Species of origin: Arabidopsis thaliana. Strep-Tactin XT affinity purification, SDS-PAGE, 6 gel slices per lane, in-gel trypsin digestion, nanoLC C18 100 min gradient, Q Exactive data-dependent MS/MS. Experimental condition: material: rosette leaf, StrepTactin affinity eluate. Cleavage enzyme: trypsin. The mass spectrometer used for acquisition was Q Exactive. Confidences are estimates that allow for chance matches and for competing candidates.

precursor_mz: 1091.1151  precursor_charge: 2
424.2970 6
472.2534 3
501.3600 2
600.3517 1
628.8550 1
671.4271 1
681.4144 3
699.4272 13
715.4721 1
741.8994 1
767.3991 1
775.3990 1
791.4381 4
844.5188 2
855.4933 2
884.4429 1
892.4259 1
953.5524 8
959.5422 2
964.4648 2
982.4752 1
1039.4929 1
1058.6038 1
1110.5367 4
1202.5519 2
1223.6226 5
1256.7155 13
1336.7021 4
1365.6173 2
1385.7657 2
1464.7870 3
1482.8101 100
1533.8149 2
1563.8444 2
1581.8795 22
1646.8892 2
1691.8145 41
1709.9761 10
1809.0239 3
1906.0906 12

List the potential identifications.
#1 FQPVKVPEPTVDETIQILK [0.99]

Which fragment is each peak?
[(715.4721, "y(6)"), (844.5188, "y(7)"), (959.5422, "y(8)"), (1058.6038, "y(9)"), (1256.7155, "y(11)"), (628.8550, "y(11) 2+"), (1385.7657, "y(12)"), (1482.8101, "y(13)"), (741.8994, "y(13) 2+"), (1581.8795, "y(14)"), (791.4381, "y(14) 2+"), (1709.9761, "y(15)"), (855.4933, "y(15) 2+"), (1809.0239, "y(16)"), (1906.0906, "y(17)"), (953.5524, "y(17) 2+"), (472.2534, "b(4)"), (600.3517, "b(5)"), (699.4272, "b(6)"), (1464.7870, "y(13)-H2O"), (1563.8444, "y(14)-H2O"), (681.4144, "b(6)-H2O"), (775.3990, "b(14)-H2O 2+"), (671.4271, "a(6)")]

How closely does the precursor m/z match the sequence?
Taking 1091.1119 as the calculated m/z, the error equals +2.9 ppm.